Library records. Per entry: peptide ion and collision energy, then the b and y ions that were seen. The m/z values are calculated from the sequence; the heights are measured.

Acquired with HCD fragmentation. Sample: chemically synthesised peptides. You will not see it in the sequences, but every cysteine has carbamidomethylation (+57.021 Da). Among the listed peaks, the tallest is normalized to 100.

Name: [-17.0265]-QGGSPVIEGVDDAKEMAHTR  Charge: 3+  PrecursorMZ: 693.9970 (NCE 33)
[786.378,100] y14^2+
[665.314,69] y12^2+
[729.836,65] y13^2+
[744.346,37] y6
[313.114,30] b4
[615.303,27] y5
[509.235,22] b6
[884.438,22] y16^2+
[872.441,21] y7
[410.167,20] b5
[943.478,20] y8
[1173.532,20] y10
[484.263,19] y4
[472.243,17] y8^2+
[587.269,16] y10^2+
[413.226,15] y3
[835.912,15] y15^2+
[175.119,13] y1
[1329.622,13] y12
[276.167,11] y2
[529.756,11] y9^2+
[1058.505,11] y9
[169.061,8] b2
[636.804,7] y11^2+
[1458.664,7] y13
[622.320,5] b7
[436.724,4] y7^2+
[1272.600,3] y11
[207.116,1] y3^2+

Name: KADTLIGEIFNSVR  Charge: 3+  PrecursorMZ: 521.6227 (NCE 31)
[622.331,100] y5
[828.446,51] b8
[475.262,50] y4
[529.298,35] b5
[735.415,26] y6
[921.479,26] y8
[642.382,18] b6
[699.404,15] b7
[361.219,14] y3
[941.530,13] b9
[175.119,7] y1
[311.669,5] y5^2+
[864.457,5] y7
[274.187,4] y2
[315.166,4] b3
[368.211,3] y6^2+
[416.214,3] b4
[321.695,2] b6^2+
[350.205,2] b7^2+
[414.727,1] b8^2+

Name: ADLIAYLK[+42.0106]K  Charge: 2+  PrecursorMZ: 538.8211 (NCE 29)
[664.403,100] y5
[300.155,49] b3
[777.487,44] y6
[593.366,32] y4
[317.218,19] y2
[430.302,13] y3
[187.071,9] b2
[890.571,9] y7
[147.113,6] y1
[413.239,6] b4
[1005.598,3] y8
[484.277,2] b5
[389.247,1] y6^2+

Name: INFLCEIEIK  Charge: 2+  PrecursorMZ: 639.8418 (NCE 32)
[228.134,100] b2
[791.397,94] y6
[1051.549,61] y8
[904.481,59] y7
[375.203,41] b3
[1165.592,27] y9
[260.197,20] y2
[502.324,19] y4
[389.239,18] y3
[631.366,17] y5
[147.113,15] y1
[777.360,3] b6
[396.202,2] y6^2+
[452.744,2] y7^2+
[488.287,2] b4
[526.278,2] y8^2+
[1019.487,2] b8

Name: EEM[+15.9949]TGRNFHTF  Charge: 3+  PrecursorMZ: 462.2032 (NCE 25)
[490.241,100] y8^2+
[439.717,68] y7^2+
[563.759,54] y9^2+
[267.134,28] y2
[166.086,20] y1
[628.280,11] y10^2+
[610.262,6] b10^2+
[665.304,4] y5
[878.427,4] y7
[259.092,3] b2
[404.193,3] y3
[411.206,3] y6^2+
[551.261,3] y4

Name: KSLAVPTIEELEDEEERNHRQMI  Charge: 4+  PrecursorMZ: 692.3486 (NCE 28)
[793.355,100] y12^2+
[978.939,86] y15^2+
[914.418,82] y14^2+
[849.897,75] y13^2+
[499.324,65] b5
[728.833,56] y11^2+
[697.424,52] b7
[671.320,32] y10^2+
[810.508,27] b8
[756.690,24] y18^3+
[684.361,19] y5
[1035.481,18] y16^2+
[1134.532,17] y18^2+
[132.102,15] y1
[1068.594,15] b10
[566.934,14] y13^3+
[470.279,13] b9^2+
[1086.005,13] y17^2+
[939.551,11] b9
[400.255,9] b4
[606.799,9] y9^2+
[542.277,6] y8^2+
[216.134,5] b2
[534.800,5] b10^2+

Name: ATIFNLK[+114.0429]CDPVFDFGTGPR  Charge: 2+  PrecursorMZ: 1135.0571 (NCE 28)
[1092.547,100] y10
[1367.605,75] y12
[634.331,40] y6
[1207.574,36] y11
[1609.743,36] y13
[896.426,28] y8
[749.358,21] y7
[992.473,21] y16^2+
[660.372,20] b6
[1177.567,19] b9
[902.509,18] b7
[487.262,17] y5
[329.193,14] y3
[805.375,12] y13^2+
[861.917,12] y14^2+
[918.939,12] y15^2+
[1722.827,12] y14
[547.287,11] b5
[1062.540,9] b8
[1049.015,8] y17^2+
[286.176,7] b3
[1373.688,7] b11
[430.241,5] y4
[995.495,5] y9
[173.092,4] b2
[272.172,4] y2
[433.245,4] b4
[1635.784,4] b13
[175.119,3] y1

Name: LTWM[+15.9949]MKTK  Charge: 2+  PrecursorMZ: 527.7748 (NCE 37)
[654.331,100] y5
[840.411,87] y6
[147.113,73] y1
[507.296,73] y4
[215.139,60] b2
[248.160,55] y2
[376.255,47] y3
[941.458,45] y7
[420.709,35] y6^2+
[471.233,34] y7^2+
[254.152,5] y4^2+
[401.218,5] b3

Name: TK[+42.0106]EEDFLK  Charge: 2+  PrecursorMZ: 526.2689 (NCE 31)
[780.377,100] y6
[272.160,36] b2
[475.745,24] y7^2+
[651.335,22] y5
[147.113,20] y1
[950.483,16] y7
[407.265,15] y3
[260.197,12] y2
[522.292,9] y4
[401.203,8] b3
[645.273,7] b5
[792.341,3] b6
[530.246,2] b4